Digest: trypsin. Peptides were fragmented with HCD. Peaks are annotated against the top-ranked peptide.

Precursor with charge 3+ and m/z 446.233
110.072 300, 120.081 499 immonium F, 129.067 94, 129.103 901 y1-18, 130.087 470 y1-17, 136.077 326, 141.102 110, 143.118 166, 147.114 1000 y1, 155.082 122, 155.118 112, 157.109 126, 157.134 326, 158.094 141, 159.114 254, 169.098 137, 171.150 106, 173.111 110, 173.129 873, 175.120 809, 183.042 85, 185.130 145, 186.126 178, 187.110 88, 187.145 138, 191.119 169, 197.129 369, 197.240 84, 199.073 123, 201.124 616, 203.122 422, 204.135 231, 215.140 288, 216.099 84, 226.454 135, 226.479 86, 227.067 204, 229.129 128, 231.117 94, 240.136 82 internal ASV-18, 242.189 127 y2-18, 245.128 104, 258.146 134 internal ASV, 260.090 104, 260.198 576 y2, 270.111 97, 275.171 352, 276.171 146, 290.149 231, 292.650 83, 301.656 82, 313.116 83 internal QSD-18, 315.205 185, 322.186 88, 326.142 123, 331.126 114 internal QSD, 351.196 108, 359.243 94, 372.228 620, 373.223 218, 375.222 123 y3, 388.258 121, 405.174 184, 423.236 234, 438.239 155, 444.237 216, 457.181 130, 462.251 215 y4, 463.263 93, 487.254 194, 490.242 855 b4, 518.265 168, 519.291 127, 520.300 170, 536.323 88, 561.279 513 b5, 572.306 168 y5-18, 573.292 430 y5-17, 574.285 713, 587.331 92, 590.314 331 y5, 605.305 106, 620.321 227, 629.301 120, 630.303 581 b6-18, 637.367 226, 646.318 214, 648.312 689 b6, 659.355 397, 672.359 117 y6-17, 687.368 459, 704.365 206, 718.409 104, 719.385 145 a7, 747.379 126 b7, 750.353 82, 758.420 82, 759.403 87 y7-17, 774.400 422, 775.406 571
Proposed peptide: RFADASVQSDIK [99%]
Elemental formula: C57H93N17O20 | Theoretical neutral mass: 1335.6783 Da | Backbone bonds with an ion: 8 of 11 | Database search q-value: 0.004 | Residues the ladder does not order: R1-D4